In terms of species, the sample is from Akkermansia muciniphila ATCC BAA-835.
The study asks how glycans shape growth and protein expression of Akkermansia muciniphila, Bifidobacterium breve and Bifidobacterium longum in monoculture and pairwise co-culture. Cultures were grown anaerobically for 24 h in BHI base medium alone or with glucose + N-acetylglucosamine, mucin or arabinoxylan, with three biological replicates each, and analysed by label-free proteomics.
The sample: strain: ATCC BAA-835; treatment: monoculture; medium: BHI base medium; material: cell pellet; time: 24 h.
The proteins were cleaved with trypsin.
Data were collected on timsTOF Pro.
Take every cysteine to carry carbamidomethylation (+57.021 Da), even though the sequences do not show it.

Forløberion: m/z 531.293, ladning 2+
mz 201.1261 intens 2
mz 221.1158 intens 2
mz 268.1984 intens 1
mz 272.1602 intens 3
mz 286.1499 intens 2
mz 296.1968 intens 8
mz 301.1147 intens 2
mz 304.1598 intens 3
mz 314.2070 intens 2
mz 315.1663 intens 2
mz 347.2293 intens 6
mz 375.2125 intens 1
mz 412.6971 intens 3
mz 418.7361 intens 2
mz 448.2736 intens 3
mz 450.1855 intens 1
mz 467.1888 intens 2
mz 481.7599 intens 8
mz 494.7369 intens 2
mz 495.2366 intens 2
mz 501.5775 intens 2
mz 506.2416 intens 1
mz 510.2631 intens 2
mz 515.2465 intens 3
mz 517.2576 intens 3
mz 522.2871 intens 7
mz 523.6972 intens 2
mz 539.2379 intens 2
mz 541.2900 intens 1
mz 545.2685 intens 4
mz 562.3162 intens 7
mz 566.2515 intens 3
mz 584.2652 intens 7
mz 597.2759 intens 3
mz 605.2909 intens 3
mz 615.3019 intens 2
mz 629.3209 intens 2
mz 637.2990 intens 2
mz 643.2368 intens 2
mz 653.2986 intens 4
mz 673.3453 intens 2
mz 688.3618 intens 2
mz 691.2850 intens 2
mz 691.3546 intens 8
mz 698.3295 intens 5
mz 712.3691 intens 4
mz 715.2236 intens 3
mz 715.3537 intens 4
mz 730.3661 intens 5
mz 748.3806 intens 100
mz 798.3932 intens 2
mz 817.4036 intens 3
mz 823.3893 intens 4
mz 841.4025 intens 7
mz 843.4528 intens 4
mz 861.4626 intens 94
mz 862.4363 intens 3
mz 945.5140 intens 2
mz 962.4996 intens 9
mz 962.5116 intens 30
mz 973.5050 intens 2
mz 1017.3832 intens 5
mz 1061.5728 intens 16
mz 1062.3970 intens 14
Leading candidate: VTLGENTTVK 0.99
PTMs: none
Calculated mass: 1060.5764 Da
Matched intensity: 72%
Bonds covered: 7 of 9
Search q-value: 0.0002
From protein: Outer membrane autotransporter barrel domain protein (Amuc_0687, B2UPY9)
Protein's organism: Akkermansia muciniphila
Observed mass: 1060.571 Da
Order not fixed by the main ion series: T8-K10
What each peak is:
mz 201.1261 intens 2 b2
mz 221.1158 intens 2 ?
mz 268.1984 intens 1 ?
mz 272.1602 intens 3 internal TLG
mz 286.1499 intens 2 ?
mz 296.1968 intens 8 b3-H2O
mz 301.1147 intens 2 internal GEN
mz 304.1598 intens 3 ?
mz 314.2070 intens 2 b3
mz 315.1663 intens 2 ?
mz 347.2293 intens 6 y3
mz 375.2125 intens 1 ?
mz 412.6971 intens 3 ?
mz 418.7361 intens 2 ?
mz 448.2736 intens 3 y4
mz 450.1855 intens 1 ?
mz 467.1888 intens 2 ?
mz 481.7599 intens 8 y9++
mz 494.7369 intens 2 ?
mz 495.2366 intens 2 ?
mz 501.5775 intens 2 ?
mz 506.2416 intens 1 ?
mz 510.2631 intens 2 ?
mz 515.2465 intens 3 ?
mz 517.2576 intens 3 ?
mz 522.2871 intens 7 precursor-H2O++
mz 523.6972 intens 2 ?
mz 539.2379 intens 2 ?
mz 541.2900 intens 1 ?
mz 545.2685 intens 4 ?
mz 562.3162 intens 7 y5
mz 566.2515 intens 3 ?
mz 584.2652 intens 7 ?
mz 597.2759 intens 3 b6-NH3
mz 605.2909 intens 3 ?
mz 615.3019 intens 2 ?
mz 629.3209 intens 2 ?
mz 637.2990 intens 2 ?
mz 643.2368 intens 2 ?
mz 653.2986 intens 4 ?
mz 673.3453 intens 2 y6-H2O
mz 688.3618 intens 2 ?
mz 691.2850 intens 2 ?
mz 691.3546 intens 8 y6
mz 698.3295 intens 5 b7-NH3
mz 712.3691 intens 4 ?
mz 715.2236 intens 3 ?
mz 715.3537 intens 4 b7
mz 730.3661 intens 5 y7-H2O
mz 748.3806 intens 100 y7
mz 798.3932 intens 2 b8-H2O
mz 817.4036 intens 3 ?
mz 823.3893 intens 4 ?
mz 841.4025 intens 7 ?
mz 843.4528 intens 4 y8-H2O
mz 861.4626 intens 94 y8
mz 862.4363 intens 3 ?
mz 945.5140 intens 2 ?
mz 962.4996 intens 9 ?
mz 962.5116 intens 30 y9
mz 973.5050 intens 2 ?
mz 1017.3832 intens 5 ?
mz 1061.5728 intens 16 precursor
mz 1062.3970 intens 14 ?